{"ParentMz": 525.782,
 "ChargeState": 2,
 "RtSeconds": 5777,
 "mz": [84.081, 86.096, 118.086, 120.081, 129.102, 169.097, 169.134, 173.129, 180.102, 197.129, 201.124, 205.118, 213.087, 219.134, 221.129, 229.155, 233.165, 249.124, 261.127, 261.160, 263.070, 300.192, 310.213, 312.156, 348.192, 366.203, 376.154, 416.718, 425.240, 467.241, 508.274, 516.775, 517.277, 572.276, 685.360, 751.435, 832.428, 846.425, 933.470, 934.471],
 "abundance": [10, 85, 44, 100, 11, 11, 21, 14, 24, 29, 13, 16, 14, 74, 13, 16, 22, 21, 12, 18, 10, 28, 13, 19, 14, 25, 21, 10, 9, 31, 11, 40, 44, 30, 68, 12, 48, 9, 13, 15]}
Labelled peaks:
m/z 86.096: Imm-L/I
m/z 118.086: y1+
m/z 120.081: Imm-F
m/z 197.129: b2-CH4SO+
m/z 201.124: y2-H2O+
m/z 213.087: int(DP)
m/z 219.134: y2+
m/z 221.129: int(FT-CO)
m/z 233.165: int(IF-CO)
m/z 249.124: int(FT)
m/z 261.127: b2+
m/z 261.160: int(IF)
m/z 263.070: int(M(+15.99)D)
m/z 310.213: int(PVI)
m/z 312.156: b3-CH4SO+
m/z 348.192: y3-H2O+
m/z 366.203: y3+
m/z 376.154: b3+
m/z 425.240: int(DPVI)
m/z 508.274: b5-CH4SO+
m/z 516.775: precursor-H2O++
m/z 517.277: precursor-H2O++ 13C
m/z 572.276: b5+
m/z 685.360: b6+
m/z 832.428: b7+
m/z 933.470: b8+
m/z 934.471: b8+ 13C
Peptide call: LM(+15.99)DPVIFTV
Certainty: 0.99
Molecular formula: C49H79N9O14S
Theoretical neutral mass: 1049.5467 Da
Matched intensity: 80%
Cleavages seen: 6 of 8
Protein: Adhesion G protein-coupled receptor L1 (ADGRL1, O94910)
Order taken from the database: L1-M2, P4-V5

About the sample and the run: organism=Homo sapiens. Sample conditions: run type: fraction series; strain: SK-N-MC expressing HLA-A*02:01; material: cells; health: Ewing sarcoma; treatment: interferon gamma; dose: 100 IU/mL; time: 24 h; extract: HLA class I peptides (bb7.2 immunoprecipitation); fraction: 7. The samples were not digested with a protease. The peptide ions were fragmented by HCD; the mass spectrometer was Orbitrap Fusion.